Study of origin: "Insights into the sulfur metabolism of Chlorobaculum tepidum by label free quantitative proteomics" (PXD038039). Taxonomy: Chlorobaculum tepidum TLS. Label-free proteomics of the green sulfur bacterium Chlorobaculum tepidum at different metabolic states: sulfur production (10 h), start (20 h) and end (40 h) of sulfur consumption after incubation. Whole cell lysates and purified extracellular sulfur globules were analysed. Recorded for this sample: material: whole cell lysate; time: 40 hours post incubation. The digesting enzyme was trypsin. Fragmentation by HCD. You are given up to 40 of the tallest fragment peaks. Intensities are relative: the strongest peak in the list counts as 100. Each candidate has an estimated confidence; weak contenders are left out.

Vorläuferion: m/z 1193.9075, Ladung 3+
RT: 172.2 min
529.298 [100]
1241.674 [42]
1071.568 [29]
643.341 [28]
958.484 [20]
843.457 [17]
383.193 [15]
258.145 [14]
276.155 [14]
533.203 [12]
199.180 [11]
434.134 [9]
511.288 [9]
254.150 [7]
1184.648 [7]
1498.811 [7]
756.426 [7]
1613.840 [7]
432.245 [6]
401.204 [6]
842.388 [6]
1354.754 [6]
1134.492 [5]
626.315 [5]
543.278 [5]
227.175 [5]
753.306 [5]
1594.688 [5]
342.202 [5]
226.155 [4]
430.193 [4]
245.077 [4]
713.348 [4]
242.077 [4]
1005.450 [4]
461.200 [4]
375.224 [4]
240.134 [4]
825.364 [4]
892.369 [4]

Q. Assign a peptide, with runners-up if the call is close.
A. LIDENGAEYETSSNAWSVDGSIGILDSLNPGVEK
Estimated confidence: 99%

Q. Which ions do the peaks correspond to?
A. 529.298 (y5), 1241.674 (y12), 1071.568 (y10), 643.341 (y6), 958.484 (y9), 843.457 (y8), 383.193 (internal PGVE), 258.145 (y2-H2O), 276.155 (y2), 199.180 (a2), 511.288 (y5-H2O), 254.150 (internal PGV), 1184.648 (y11), 1498.811 (y15), 756.426 (y7), 1613.840 (y16), 432.245 (y4), 842.388 (b8), 1354.754 (y13), 1134.492 (b10), 626.315 (y6-NH3), 227.175 (b2), 1594.688 (b15), 342.202 (b3), 430.193 (internal DSLN), 245.077 (internal DE), 713.348 (b7), 1005.450 (b9), 375.224 (y3), 825.364 (b8-NH3)

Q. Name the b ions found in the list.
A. b2, b3, b7, b8, b9, b10 and b15.